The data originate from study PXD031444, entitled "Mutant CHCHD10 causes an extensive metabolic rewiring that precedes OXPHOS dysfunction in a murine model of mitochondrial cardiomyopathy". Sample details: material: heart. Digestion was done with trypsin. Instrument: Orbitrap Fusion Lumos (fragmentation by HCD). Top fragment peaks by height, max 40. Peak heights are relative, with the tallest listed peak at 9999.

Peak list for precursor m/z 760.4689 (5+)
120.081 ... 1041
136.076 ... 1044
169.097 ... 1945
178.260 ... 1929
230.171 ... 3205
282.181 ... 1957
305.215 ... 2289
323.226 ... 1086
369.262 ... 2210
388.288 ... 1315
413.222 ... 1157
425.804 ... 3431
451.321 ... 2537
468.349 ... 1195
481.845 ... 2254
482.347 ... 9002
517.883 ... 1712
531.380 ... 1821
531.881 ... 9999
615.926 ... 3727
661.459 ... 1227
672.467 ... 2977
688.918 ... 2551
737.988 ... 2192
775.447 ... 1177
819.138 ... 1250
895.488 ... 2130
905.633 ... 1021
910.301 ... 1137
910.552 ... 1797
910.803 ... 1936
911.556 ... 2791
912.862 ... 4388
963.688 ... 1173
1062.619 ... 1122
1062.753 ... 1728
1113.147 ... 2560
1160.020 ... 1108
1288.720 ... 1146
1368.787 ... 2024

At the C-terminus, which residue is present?
K = lysine.

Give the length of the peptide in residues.
23 residues in total.

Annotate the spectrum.
m/z 451.321: y(1) +K[TMTpro]
m/z 895.488: y(5)
m/z 688.918: y(9)++
m/z 1062.619: y(13)++
m/z 1113.147: y(14)++ +T
m/z 819.138: y(16)+++ +MV
m/z 1368.787: y(19)++ +PAL
m/z 912.862: y(19)+++
m/z 369.262: b(1)++ +[TMTpro]-K[TMTpro]
m/z 425.804: b(2)++ +I
m/z 963.688: b(3) +L
m/z 482.347: b(3)++
m/z 1062.753: b(4) +V
m/z 531.881: b(4)++
m/z 615.926: b(6)++ +PA
m/z 672.467: b(7)++ +L
m/z 737.988: b(8)++ +M
m/z 169.097: internal PA
m/z 282.181: internal PAL
m/z 413.222: internal PALM
m/z 305.215: tag ion

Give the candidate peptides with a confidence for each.
[TMTpro]-K[TMTpro]ILVPALMVTAEK[TMTpro]DIVLRPEMSK[TMTpro] [confident]

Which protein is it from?
Bifunctional epoxide hydrolase 2 (Ephx2, P34914), residues 482 to 504.

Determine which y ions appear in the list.
y1, y5, y9, y13, y14, y16 and y19.

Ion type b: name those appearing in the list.
b1, b2, b3, b4, b6, b7 and b8.

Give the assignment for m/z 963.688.
m/z: 963.688 | Ion: b(3) | Description: the first 3 residues (KIL), charge 1+